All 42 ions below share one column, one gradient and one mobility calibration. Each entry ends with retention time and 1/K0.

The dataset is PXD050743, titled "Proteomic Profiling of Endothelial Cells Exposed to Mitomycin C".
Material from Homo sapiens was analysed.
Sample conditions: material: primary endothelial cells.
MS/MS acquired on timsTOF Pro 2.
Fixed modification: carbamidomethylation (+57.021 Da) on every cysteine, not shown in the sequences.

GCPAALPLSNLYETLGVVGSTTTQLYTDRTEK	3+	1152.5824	61.9	1.283
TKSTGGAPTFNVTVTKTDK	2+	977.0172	16.9	1.148
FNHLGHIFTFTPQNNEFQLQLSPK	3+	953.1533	51.3	1.032
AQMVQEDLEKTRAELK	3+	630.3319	22.5	0.880
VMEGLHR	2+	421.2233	8.7	0.758
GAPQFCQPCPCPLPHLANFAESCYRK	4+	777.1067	41.6	0.995
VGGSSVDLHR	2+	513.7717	8.9	0.852
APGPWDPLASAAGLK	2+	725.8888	49.5	0.987
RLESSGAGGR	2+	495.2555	7.5	0.848
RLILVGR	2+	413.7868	18.4	0.790
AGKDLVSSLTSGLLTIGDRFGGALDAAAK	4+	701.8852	62.3	0.961
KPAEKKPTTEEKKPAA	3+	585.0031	5.3	0.835
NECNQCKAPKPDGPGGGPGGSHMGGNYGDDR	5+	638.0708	9.4	0.925
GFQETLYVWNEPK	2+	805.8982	43.5	1.091
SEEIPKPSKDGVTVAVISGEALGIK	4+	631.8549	43.2	0.918
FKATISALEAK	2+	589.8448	22.8	0.930
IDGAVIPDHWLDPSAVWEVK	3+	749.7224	58.0	0.896
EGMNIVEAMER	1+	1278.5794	36.1	1.540
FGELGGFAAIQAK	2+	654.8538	40.9	0.982
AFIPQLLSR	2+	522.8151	44.7	0.857
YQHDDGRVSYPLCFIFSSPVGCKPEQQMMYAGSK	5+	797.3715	53.0	1.023
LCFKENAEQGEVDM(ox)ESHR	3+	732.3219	13.6	0.968
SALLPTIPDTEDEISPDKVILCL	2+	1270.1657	61.8	1.305
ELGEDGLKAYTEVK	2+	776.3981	25.3	1.103
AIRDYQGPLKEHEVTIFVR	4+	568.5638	31.4	0.891
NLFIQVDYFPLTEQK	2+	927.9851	58.8	1.135
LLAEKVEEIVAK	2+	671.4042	33.0	1.015
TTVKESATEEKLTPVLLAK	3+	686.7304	27.9	0.974
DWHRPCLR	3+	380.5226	12.3	0.701
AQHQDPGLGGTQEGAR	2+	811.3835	7.8	0.988
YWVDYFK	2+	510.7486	40.2	0.848
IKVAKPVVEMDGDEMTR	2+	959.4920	22.2	1.149
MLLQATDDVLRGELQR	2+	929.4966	43.5	1.176
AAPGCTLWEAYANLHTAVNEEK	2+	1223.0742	48.9	1.370
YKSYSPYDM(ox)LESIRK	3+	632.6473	24.2	0.877
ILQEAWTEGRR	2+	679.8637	18.2	0.992
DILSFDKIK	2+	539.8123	34.5	0.885
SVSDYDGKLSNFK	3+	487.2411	19.3	0.804
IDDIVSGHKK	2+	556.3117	7.9	0.882
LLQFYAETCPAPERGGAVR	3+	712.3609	31.3	0.891
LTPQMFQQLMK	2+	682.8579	47.6	0.961
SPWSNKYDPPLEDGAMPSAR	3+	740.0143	32.0	0.860